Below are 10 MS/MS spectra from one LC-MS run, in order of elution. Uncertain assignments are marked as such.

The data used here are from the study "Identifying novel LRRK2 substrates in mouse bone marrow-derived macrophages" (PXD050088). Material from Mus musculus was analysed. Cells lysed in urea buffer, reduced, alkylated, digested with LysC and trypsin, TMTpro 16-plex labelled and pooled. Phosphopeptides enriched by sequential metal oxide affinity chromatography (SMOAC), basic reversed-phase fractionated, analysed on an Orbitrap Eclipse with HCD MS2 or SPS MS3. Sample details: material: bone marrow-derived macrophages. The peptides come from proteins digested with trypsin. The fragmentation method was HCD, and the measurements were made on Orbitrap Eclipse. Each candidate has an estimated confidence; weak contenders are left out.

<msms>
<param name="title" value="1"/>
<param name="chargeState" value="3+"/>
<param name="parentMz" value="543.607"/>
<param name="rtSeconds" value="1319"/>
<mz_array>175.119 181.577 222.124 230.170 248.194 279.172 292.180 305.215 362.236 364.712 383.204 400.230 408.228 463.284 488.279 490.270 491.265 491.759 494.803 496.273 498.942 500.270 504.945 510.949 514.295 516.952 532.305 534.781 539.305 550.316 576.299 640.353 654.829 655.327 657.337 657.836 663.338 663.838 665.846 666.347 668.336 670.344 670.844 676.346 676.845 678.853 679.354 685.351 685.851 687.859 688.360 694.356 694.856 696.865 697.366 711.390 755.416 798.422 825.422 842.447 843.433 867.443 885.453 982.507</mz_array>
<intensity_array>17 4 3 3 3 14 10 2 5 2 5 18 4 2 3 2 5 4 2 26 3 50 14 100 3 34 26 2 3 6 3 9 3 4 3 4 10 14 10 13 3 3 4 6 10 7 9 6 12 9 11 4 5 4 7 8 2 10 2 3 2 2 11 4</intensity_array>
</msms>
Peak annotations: [(175.119, "y1 +R"), (400.230, "y3 +PQ"), (364.712, "y6^2+ +ATR"), (408.228, "y7^2+ +S"), (500.270, "y9^2+ +PS"), (362.236, "b1 +(tmtpro)-G"), (463.284, "b2 +T"), (383.204, "y3-NH3"), (539.305, "y4-NH3"), (640.353, "y5-NH3"), (711.390, "y6-NH3"), (798.422, "y7-NH3"), (885.453, "y8-NH3"), (982.507, "y9-NH3"), (491.265, "y9-H2O^2+"), (491.759, "y9-NH3^2+"), (534.781, "y10-H3PO4^2+"), (532.305, "b3-H3PO4"), (510.949, "parent-H3PO4^3+"), (305.215, "intact tag")]
Peptide call: (tmtpro)-GTS(ph)PSSATRPQR
ID confidence: 0.99
Alternatives: none found
PTMs: a TMTpro tag on the N-terminus and phosphorylation on S3
Observed mass: 1627.799 Da

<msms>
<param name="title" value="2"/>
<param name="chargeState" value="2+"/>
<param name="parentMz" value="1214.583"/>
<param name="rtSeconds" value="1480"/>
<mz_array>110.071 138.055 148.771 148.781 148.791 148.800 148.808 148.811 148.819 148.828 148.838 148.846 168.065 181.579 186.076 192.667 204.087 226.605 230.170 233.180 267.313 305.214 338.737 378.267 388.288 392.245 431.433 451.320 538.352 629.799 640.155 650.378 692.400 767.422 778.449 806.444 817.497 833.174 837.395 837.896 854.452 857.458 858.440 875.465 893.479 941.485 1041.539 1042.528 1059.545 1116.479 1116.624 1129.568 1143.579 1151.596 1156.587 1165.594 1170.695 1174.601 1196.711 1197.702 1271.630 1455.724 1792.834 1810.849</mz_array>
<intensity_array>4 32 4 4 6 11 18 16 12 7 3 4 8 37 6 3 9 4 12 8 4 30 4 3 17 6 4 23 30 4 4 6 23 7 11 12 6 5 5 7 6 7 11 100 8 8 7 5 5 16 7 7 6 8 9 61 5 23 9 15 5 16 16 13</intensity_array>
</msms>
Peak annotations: [(451.320, "y1 +K(tmtpro)"), (538.352, "y2 +S"), (767.422, "y4 +ND"), (854.452, "y5 +S"), (941.485, "y6 +S"), (1042.528, "y7 +T"), (1129.568, "y8 +S"), (1271.630, "y10 +AA"), (1455.724, "y12 +PS"), (392.245, "b1 +(tmtpro)-S"), (692.400, "b4 +SGR"), (806.444, "b5 +N"), (875.465, "b6-H3PO4"), (1059.545, "b8-H3PO4"), (1792.834, "b16-H3PO4"), (778.449, "a5"), (1165.594, "parent-H3PO4^2+"), (305.214, "intact tag")]
Peptide call: (tmtpro)-SSGRNS(ph)PSAASTSSNDSK(tmtpro)
ID confidence: 0.90
Alternatives: (tmtpro)-SSGRNSPS(ph)AASTSSNDSK(tmtpro) (prob. 0.10)
The fragments leave the site open.
PTMs: a TMTpro tag on the N-terminus, phosphorylation on S6 and a TMTpro tag on K18
Observed mass: 2427.151 Da

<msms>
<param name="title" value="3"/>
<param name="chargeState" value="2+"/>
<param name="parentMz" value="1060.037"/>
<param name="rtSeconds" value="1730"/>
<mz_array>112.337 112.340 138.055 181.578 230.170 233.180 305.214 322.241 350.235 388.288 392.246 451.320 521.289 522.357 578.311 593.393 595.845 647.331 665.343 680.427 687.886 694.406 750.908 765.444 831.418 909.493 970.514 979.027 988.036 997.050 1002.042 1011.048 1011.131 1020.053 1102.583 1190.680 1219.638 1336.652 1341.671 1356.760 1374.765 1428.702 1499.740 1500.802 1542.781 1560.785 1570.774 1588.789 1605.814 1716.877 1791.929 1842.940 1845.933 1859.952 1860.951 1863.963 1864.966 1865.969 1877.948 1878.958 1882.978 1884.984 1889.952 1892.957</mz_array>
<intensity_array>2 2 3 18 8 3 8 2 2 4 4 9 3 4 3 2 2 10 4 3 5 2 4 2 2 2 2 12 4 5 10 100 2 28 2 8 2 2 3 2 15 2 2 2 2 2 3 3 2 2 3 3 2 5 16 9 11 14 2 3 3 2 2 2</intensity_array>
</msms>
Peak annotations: [(451.320, "y1 +K(tmtpro)"), (522.357, "y2 +A"), (593.393, "y3 +A"), (680.427, "y4 +S"), (1190.680, "y8"), (595.845, "y8^2+"), (1374.765, "y10 +PS"), (687.886, "y10^2+"), (392.246, "b1 +(tmtpro)-S"), (521.289, "b2 +E"), (578.311, "b3 +G"), (1356.760, "y10-H2O"), (1500.802, "y12-H3PO4"), (750.908, "y12-H3PO4^2+"), (647.331, "b4-H3PO4"), (831.418, "b6-H3PO4"), (1341.671, "b10-H3PO4"), (1428.702, "b11-H3PO4"), (1499.740, "b12-H3PO4"), (1570.774, "b13-H3PO4"), (1011.048, "parent-H3PO4^2+"), (305.214, "intact tag")]
Peptide call: (tmtpro)-SEGS(ph)PSPRQESAAK(tmtpro)
ID confidence: 0.95
Alternatives: none found
PTMs: a TMTpro tag on the N-terminus, phosphorylation on S4 and a TMTpro tag on K14
Observed mass: 2118.059 Da

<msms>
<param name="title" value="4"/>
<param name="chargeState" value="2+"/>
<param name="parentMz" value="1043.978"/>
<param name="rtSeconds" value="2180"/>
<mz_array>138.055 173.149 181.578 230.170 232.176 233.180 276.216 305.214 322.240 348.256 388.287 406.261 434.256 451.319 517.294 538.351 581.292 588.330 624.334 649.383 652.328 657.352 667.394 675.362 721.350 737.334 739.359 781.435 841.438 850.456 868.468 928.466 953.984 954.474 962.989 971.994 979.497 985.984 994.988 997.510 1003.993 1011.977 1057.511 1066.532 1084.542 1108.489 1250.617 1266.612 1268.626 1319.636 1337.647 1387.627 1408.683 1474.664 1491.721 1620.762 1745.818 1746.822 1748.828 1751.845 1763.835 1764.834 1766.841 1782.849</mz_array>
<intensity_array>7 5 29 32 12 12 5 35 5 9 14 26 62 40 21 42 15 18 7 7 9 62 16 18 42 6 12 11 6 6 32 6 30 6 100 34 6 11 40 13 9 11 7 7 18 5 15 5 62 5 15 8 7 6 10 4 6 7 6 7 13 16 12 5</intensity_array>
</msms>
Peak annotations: [(451.319, "y1 +K(tmtpro)"), (538.351, "y2 +S"), (667.394, "y3 +E"), (781.435, "y4 +N"), (868.468, "y5 +S"), (997.510, "y6 +E"), (1084.542, "y7 +S"), (1268.626, "y9 +PS"), (434.256, "b1 +(tmtpro)-E"), (581.292, "b2 +M(ox)"), (652.328, "b3 +A"), (649.383, "y3-H2O"), (850.456, "y5-H2O"), (979.497, "y6-H2O"), (1066.532, "y7-H2O"), (1250.617, "y9-H2O"), (1337.647, "y10-H3PO4"), (1408.683, "y11-H3PO4"), (517.294, "b2-CH4SO"), (588.330, "b3-CH4SO"), (721.350, "b4-H3PO4"), (406.261, "a1"), (624.334, "a3"), (994.988, "parent-H3PO4^2+"), (1011.977, "parent-CH4SO^2+"), (305.214, "intact tag")]
Peptide call: (tmtpro)-EM(ox)AS(ph)PSSESNESK(tmtpro)
ID confidence: 0.85
Alternatives: (tmtpro)-EM(ox)ASPS(ph)SESNESK(tmtpro) (prob. 0.10)
The fragments leave the site open.
PTMs: a TMTpro tag on the N-terminus, oxidation on M2, phosphorylation on S4 and a TMTpro tag on K13
Observed mass: 2085.941 Da

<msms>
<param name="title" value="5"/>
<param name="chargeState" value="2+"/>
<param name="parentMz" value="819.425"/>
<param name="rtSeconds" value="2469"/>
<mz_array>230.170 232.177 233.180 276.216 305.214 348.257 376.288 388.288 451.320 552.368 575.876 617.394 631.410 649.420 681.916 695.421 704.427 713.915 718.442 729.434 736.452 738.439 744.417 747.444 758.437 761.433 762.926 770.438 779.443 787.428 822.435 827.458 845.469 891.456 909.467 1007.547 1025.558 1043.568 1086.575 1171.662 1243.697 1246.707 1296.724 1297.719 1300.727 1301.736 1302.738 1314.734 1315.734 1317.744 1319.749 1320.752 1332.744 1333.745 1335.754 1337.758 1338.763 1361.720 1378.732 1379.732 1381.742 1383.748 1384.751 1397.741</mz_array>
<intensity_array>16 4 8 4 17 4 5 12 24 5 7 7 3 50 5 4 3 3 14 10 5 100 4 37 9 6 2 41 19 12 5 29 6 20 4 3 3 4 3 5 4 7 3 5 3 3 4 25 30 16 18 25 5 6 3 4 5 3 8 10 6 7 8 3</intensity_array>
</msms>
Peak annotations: [(451.320, "y1 +K(tmtpro)"), (552.368, "y2 +T"), (649.420, "y3 +P"), (822.435, "b4"), (631.410, "y3-H2O"), (718.442, "y4-H3PO4"), (575.876, "y5-H3PO4^2+"), (1378.732, "y6-NH3"), (713.915, "y7-H3PO4^2+"), (758.437, "b4-CH4SO"), (891.456, "b5-H3PO4"), (770.438, "parent-H3PO4^2+"), (787.428, "parent-CH4SO^2+"), (305.214, "intact tag"), (1379.732, "y6-NH3 isotope")]
Peptide call: (ac)-AEM(ox)K(tmtpro)S(ph)PTK(tmtpro)
ID confidence: 0.99
Alternatives: none found
PTMs: acetylation on the N-terminus, oxidation on M3, a TMTpro tag on K4, phosphorylation on S5 and a TMTpro tag on K8
Observed mass: 1636.835 Da

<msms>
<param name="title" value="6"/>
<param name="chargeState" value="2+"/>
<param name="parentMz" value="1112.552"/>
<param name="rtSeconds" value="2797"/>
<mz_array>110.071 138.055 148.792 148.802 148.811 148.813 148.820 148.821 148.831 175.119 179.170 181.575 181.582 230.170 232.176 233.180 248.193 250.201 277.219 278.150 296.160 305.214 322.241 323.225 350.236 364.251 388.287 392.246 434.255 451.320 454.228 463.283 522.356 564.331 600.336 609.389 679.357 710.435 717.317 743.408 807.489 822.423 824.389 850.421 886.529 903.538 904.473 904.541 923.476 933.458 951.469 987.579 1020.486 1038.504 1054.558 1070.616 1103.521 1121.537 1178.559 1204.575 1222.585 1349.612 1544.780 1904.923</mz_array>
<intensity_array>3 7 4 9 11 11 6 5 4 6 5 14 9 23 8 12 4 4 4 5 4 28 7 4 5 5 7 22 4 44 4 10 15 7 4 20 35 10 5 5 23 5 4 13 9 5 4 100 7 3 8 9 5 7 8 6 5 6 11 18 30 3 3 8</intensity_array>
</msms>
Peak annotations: [(451.320, "y1 +K(tmtpro)"), (522.356, "y2 +A"), (609.389, "y3 +S"), (710.435, "y4 +T"), (807.489, "y5 +P"), (904.541, "y6 +P"), (392.246, "b1 +(tmtpro)-S"), (463.283, "b2 +A"), (564.331, "b3 +T"), (679.357, "b4 +D"), (850.421, "b6 +GN"), (951.469, "b7 +T"), (1038.504, "b8 +S"), (886.529, "y6-H2O"), (987.579, "y7-H3PO4"), (933.458, "b7-H2O"), (1020.486, "b8-H2O"), (1121.537, "b9-H2O"), (1222.585, "b10-H3PO4"), (364.251, "a1"), (822.423, "a6"), (923.476, "a7"), (278.150, "int. PPT-H2O"), (296.160, "int. PPT"), (454.228, "int. PPTSA"), (305.214, "intact tag")]
Peptide call: (tmtpro)-SATDGNTSTT(ph)PPTSAK(tmtpro)
ID confidence: 0.95
Alternatives: none found
PTMs: a TMTpro tag on the N-terminus, phosphorylation on T10 and a TMTpro tag on K16
Observed mass: 2223.089 Da

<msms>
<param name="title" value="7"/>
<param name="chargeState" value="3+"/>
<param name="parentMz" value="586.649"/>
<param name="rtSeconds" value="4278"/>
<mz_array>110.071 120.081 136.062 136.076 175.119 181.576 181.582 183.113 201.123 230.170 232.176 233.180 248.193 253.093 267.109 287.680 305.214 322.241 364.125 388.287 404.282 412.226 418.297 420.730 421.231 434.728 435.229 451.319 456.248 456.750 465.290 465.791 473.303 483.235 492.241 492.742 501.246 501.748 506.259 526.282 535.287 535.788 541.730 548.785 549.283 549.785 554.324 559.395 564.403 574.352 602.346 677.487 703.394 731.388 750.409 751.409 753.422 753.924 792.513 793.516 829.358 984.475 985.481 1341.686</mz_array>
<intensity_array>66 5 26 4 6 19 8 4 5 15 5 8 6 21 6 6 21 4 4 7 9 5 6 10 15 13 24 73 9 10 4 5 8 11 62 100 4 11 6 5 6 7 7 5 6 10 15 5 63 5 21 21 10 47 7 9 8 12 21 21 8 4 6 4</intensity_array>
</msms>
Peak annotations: [(451.319, "y1 +K(tmtpro)"), (564.403, "y2 +L"), (677.487, "y3 +I"), (792.513, "y4 +D"), (465.290, "y5^2+ +H"), (404.282, "b1 +(tmtpro)-V"), (829.358, "b4 +S(ph)EE"), (473.303, "b2-H3PO4"), (602.346, "b3-H3PO4"), (731.388, "b4-H3PO4"), (434.728, "b5-H3PO4^2+"), (492.241, "b6-H3PO4^2+"), (548.785, "b7-H3PO4^2+"), (253.093, "int. HD"), (267.109, "int. EH"), (110.071, "Imm-H"), (305.214, "intact tag"), (549.283, "b7-H3PO4^2+ isotope"), (793.516, "y4 isotope")]
Peptide call: (tmtpro)-VS(ph)EEHDILK(tmtpro)
ID confidence: 0.99
Alternatives: none found
PTMs: a TMTpro tag on the N-terminus, phosphorylation on S2 and a TMTpro tag on K9
Observed mass: 1756.925 Da

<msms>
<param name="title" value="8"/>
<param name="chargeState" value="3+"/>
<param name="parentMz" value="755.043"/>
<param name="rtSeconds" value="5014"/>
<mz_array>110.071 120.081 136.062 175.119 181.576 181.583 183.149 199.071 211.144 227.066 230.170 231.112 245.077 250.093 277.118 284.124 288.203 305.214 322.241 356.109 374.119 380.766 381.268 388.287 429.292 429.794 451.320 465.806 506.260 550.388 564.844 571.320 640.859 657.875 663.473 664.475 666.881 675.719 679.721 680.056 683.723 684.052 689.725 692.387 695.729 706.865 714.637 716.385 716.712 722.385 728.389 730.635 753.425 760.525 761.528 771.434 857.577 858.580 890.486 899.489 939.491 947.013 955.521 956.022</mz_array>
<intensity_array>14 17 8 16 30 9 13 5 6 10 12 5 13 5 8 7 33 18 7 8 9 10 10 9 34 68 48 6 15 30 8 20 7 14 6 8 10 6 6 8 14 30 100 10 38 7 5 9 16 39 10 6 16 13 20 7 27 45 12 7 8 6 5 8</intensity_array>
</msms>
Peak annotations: [(175.119, "y1 +R"), (288.203, "y2 +L"), (571.320, "y5 +PGE"), (706.865, "b9^2+"), (753.425, "y7-H3PO4"), (939.491, "y9-H3PO4"), (564.844, "b7-H3PO4^2+"), (657.875, "b9-H3PO4^2+"), (722.385, "parent-H3PO4^3+"), (305.214, "intact tag")]
Peptide call: (tmtpro)-ERLLRSS(ph)ADS(ph)LPGELR
ID confidence: 0.55
Alternatives: (tmtpro)-ERLLRS(ph)SADS(ph)LPGELR (prob. 0.35)
The fragments leave the site open.
Observed mass: 2262.107 Da

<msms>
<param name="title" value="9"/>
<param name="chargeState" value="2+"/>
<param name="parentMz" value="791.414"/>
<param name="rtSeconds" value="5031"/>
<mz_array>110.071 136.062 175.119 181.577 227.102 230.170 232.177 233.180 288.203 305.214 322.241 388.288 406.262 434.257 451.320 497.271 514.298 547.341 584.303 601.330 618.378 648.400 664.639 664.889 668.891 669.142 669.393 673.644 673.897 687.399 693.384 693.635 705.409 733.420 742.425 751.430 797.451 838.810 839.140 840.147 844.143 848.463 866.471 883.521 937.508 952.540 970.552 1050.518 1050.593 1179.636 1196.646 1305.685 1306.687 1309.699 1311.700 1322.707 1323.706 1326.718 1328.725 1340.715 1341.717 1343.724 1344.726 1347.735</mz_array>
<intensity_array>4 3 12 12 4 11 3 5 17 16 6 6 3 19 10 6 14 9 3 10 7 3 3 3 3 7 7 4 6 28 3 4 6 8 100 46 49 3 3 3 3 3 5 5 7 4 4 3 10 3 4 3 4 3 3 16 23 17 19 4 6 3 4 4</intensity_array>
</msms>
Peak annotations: [(175.119, "y1 +R"), (288.203, "y2 +L"), (514.298, "y4 +PE"), (601.330, "y5 +S"), (797.451, "y7 +PV"), (434.257, "b1 +(tmtpro)-E"), (547.341, "b2 +L"), (618.378, "b3 +A"), (497.271, "y4-NH3"), (584.303, "y5-NH3"), (866.471, "y8-H3PO4"), (937.508, "y9-H3PO4"), (1050.593, "y10-H3PO4"), (687.399, "b4-H3PO4"), (883.521, "b6-H3PO4"), (970.552, "b7-H3PO4"), (1050.518, "b7-H2O"), (1196.646, "b9-H3PO4"), (406.262, "a1"), (742.425, "parent-H3PO4^2+"), (227.102, "int. PE"), (305.214, "intact tag")]
Peptide call: (tmtpro)-ELAS(ph)PVSPELR
ID confidence: 0.99
Alternatives: none found
PTMs: a TMTpro tag on the N-terminus and phosphorylation on S4
Observed mass: 1580.813 Da

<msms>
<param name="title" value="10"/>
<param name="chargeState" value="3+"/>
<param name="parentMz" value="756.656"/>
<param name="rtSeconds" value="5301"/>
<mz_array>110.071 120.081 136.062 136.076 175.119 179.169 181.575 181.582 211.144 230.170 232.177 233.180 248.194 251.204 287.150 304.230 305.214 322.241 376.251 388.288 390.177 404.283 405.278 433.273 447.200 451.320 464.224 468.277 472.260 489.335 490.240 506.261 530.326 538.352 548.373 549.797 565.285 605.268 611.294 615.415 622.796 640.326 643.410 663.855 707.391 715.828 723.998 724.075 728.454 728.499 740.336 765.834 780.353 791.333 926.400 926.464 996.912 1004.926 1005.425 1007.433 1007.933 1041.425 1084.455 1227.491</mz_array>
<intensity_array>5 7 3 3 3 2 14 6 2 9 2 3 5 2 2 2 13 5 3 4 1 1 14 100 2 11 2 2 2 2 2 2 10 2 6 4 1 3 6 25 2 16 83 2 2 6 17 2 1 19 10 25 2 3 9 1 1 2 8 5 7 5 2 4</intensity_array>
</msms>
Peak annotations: [(175.119, "y1 +R"), (468.277, "b1 +(tmtpro)-Y"), (640.326, "b3 +GD"), (565.285, "b7^2+"), (622.796, "b8^2+ +D"), (715.828, "b10^2+ +AD"), (780.353, "b11^2+ +E"), (464.224, "y4-H3PO4"), (611.294, "y5-H3PO4"), (740.336, "y6-H3PO4"), (926.400, "y8-H3PO4"), (1041.425, "y9-H3PO4"), (1227.491, "y11-H3PO4"), (765.834, "y13-H3PO4^2+"), (926.464, "b5-NH3"), (723.998, "parent-H3PO4^3+"), (490.240, "int. DFRA"), (120.081, "Imm-F"), (136.076, "Imm-Y"), (305.214, "intact tag")]
Peptide call: (tmtpro)-YGDFRADDADEFGYS(ph)R
ID confidence: 0.99
Alternatives: none found
PTMs: a TMTpro tag on the N-terminus and phosphorylation on S15
Observed mass: 2266.946 Da